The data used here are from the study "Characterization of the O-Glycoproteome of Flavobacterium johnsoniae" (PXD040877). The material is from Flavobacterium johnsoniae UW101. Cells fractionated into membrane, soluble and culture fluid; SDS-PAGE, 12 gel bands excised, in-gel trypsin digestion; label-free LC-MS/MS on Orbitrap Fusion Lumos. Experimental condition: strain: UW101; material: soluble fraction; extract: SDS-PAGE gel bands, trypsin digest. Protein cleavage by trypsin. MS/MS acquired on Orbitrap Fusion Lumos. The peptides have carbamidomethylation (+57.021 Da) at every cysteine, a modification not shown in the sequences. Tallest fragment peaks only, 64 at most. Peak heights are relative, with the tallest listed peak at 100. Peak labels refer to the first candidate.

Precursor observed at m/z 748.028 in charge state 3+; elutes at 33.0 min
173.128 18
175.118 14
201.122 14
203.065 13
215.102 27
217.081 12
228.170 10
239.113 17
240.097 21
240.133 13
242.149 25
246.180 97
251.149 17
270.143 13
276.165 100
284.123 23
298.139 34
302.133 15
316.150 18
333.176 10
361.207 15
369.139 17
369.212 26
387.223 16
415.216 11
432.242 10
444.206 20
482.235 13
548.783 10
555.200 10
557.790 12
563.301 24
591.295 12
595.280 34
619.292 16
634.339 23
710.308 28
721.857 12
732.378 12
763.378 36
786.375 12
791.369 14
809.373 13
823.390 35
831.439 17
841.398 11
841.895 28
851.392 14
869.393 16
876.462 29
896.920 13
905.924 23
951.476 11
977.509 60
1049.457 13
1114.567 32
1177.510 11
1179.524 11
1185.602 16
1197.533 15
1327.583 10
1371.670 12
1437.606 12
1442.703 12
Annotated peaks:
internal SL-CO: 173.128
internal SL: 201.122
internal N[+0.9840]S: 203.065
b2+: 215.102
internal TD: 217.081
y2-H2O+: 228.170
internal HT: 239.113
internal LQ: 242.149
y2+: 246.180
b3-H2O+: 284.123
internal N[+0.9840]SL-H2O: 298.139
b3+: 302.133
internal N[+0.9840]SL: 316.150
y3+: 361.207
a4+: 387.223
b4+: 415.216
internal N[+0.9840]SLQ: 444.206
y10-H2O++: 548.783
y10++: 557.790
y5+: 563.301
y6+: 634.339
y14++: 721.857
y7+: 763.378
y15++: 786.375
y16-H2O++: 841.398
y16-NH3++: 841.895
y8+: 876.462
y17-NH3++: 905.924
y9+: 977.509
y10+: 1114.567
y11+: 1185.602
y13+: 1371.670
y14+: 1442.703
Call: VN[+0.9840]SLQQEADAAHTIEATTDVK
P(correct): 0.98
Intensity explained: 56%
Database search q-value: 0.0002
Organism: Flavobacterium johnsoniae
Observed mass: 2241.062 Da
Residues whose order the peaks leave open: V1-N2, D9-A10, V20-K21